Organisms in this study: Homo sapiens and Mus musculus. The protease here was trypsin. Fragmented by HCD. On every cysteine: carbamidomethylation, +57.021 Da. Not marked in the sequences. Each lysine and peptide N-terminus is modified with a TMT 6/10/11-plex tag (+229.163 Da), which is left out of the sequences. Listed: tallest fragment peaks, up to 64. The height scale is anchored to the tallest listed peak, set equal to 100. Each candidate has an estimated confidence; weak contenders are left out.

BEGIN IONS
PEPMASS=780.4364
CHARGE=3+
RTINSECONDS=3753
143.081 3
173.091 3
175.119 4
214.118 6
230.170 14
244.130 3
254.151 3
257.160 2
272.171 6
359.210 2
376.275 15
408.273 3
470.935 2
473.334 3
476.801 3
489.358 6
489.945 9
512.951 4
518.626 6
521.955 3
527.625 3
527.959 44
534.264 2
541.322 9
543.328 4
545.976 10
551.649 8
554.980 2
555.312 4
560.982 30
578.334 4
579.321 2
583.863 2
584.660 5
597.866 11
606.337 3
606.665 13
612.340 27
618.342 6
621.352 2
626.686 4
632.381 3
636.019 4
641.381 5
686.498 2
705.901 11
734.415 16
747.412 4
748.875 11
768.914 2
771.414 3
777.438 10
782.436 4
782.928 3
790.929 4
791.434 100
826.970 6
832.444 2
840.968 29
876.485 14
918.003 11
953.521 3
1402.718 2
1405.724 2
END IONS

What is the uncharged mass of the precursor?
A neutral mass of 2338.287 Da follows from (m/z − 1.00728) × 3.

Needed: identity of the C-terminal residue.
Leucine or isoleucine [L/I].

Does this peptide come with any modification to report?
No, nothing to report.

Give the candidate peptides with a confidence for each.
#1 KVEHEISEGNVATAAAAAL, very strong, 99%

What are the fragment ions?
m/z 686.498: b2
m/z 408.273: b3^2
m/z 476.801: b4^2
m/z 541.322: b5^2
m/z 597.866: b6^2
m/z 641.381: b7^2
m/z 705.901: b8^2
m/z 734.415: b9^2
m/z 791.434: b10^2
m/z 840.968: b11^2
m/z 876.485: b12^2
m/z 632.381: b7-H2O^2
m/z 918.003: b13-H2O^2
m/z 953.521: b14-H2O^2
m/z 143.081: AA internal
m/z 173.091: AT internal
m/z 214.118: NV internal
m/z 244.130: ATA internal
m/z 230.170: intact tag

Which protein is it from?
SWI/SNF complex subunit SMARCC1 (SMARCC1, Q92922, Homo sapiens), residues 856 to 874; the same sequence is also encoded elsewhere (other genes: 1).